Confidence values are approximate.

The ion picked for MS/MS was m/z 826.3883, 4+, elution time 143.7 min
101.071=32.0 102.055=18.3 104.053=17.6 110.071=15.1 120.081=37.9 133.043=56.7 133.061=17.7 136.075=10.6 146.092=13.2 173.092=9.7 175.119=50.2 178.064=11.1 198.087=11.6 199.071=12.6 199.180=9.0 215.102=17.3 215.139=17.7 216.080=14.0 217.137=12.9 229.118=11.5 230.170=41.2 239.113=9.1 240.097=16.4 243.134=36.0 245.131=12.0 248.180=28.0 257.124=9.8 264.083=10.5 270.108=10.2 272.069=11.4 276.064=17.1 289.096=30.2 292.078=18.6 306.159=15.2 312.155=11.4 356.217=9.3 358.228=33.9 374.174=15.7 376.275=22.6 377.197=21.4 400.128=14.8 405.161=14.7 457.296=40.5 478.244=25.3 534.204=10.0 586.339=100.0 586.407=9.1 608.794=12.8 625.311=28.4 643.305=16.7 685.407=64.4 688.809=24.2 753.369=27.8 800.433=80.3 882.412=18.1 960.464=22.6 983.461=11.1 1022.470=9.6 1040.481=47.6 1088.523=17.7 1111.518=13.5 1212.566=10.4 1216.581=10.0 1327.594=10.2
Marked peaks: 175.119 (y1+) | 306.159 (y2+) | 377.197 (y3+) | 478.244 (y4+) | 625.311 (y5+) | 753.369 (y6+) | 882.412 (y7+) | 983.461 (y8+) | 1040.481 (y9+) | 1111.518 (y10+) | 1212.566 (y11+) | 1327.594 (y12+) | 358.228 (b1+) | 457.296 (b2+) | 586.339 (b3+) | 685.407 (b4+) | 800.433 (b5+) | 960.464 (b6+) | 1088.523 (b7+) | 1216.581 (b8+) | 1022.470 (y9-H2O+) | 173.092 (internal TA) | 215.102 (internal VD) | 215.139 (internal LE-CO) | 217.137 (internal ML-CO) | 229.118 (internal VE) | 243.134 (internal LE) | 245.131 (internal ML) | 257.124 (internal QQ) | 264.083 (internal C[+57.0215]M-CO) | 276.064 (internal DC[+57.0215]) | 289.096 (internal C[+57.0215]Q) | 292.078 (internal C[+57.0215]M) | 356.217 (internal LEI) | 374.174 (internal MLE) | 405.161 (internal C[+57.0215]ML) | 534.204 (internal C[+57.0215]MLE) | 101.071 (imm. Q) | 102.055 (imm. E) | 104.053 (imm. M) | 120.081 (imm. F) | 133.043 (imm. C(cam)) | 230.170 (whole tag)
Proposed peptide: [+229.1629]-QVEVDC[+57.0215]QQC[+57.0215]MLEILDTAGTEQFTAMR
Confidence: 99%
PTMs: a TMT 6/10/11-plex tag on the N-terminus, carbamidomethylation on C6 and carbamidomethylation on C9; Chemical formula: C134[13C]4H225N36[15N]O48S4; Error: -1.5 ppm; Matched intensity: 79%; Bonds covered: 20 of 25; From protein: Ras-related protein Rap-1A (Rap1a, P62835); Location: 43-68; Taxon: Mus musculus

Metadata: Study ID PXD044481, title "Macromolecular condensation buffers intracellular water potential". The specimen is from Mus musculus. Conditions of this sample: material: primary lung fibroblasts; tmt channels: control, hypoosmotic, hyperosmotic, low temperature, high temperature (duplicates) mixed in one run. Peptides were produced with trypsin as the protease. The spectra come from Q Exactive, and fragmentation was by HCD.